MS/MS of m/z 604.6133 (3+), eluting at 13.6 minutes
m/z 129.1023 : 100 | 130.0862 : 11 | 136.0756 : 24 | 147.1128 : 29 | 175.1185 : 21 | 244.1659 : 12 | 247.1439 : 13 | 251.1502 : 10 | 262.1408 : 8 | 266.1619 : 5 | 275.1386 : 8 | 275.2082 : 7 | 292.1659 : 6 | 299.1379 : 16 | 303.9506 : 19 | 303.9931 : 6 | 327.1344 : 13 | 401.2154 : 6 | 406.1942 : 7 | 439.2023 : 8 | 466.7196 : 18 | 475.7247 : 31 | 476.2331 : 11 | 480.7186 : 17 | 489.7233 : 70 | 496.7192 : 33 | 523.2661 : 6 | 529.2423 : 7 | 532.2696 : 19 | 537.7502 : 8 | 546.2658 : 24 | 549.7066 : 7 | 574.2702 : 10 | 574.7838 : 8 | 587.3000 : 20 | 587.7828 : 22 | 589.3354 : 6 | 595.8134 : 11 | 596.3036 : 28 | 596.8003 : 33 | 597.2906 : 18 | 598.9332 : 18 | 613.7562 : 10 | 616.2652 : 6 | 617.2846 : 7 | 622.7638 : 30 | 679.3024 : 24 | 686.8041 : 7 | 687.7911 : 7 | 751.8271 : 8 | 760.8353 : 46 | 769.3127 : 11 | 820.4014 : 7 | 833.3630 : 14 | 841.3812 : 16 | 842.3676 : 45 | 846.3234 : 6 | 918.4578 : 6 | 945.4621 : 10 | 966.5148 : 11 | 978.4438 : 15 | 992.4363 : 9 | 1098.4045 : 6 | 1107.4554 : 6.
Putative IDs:
1. KYYLHDDREGEGSDK: almost certain, 99%
Chemical formula: C77H114N22O29 | Calculated mass: 1810.8122 Da | Backbone bonds with an ion: 11 of 14 | Protein match: Thyroid hormone receptor-associated protein 3 (THRAP3, Q9Y2W1) | Species: Homo sapiens | Precursor neutral mass: 1810.818 Da | Stretches of unproven order: E9-E11, G12-S13
Fragment ions: 129.1023 is y1-H2O, 130.0862 is y1-NH3, 136.0756 is Imm-Y, 147.1128 is y1, 262.1408 is y2, 275.1386 is b2-NH3, 292.1659 is b2, 406.1942 is y4, 439.2023 is y8++, 496.7192 is y9++, 529.2423 is YLHD internal, 537.7502 is b8-NH3++, 546.2658 is b8++, 598.9332 is prec-NH3+++, 613.7562 is y11-H2O++, 622.7638 is y11++, 679.3024 is y12++, 751.8271 is y13-H2O++, 760.8353 is y13++, 820.4014 is b6, 833.3630 is b14++, 842.3676 is y14++, 992.4363 is y9, 1107.4554 is y10

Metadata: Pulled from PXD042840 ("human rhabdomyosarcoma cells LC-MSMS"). The sample is from Homo sapiens. The sample: run type: blank. The peptides come from proteins digested with trypsin. Instrument: Q Exactive HF, HCD.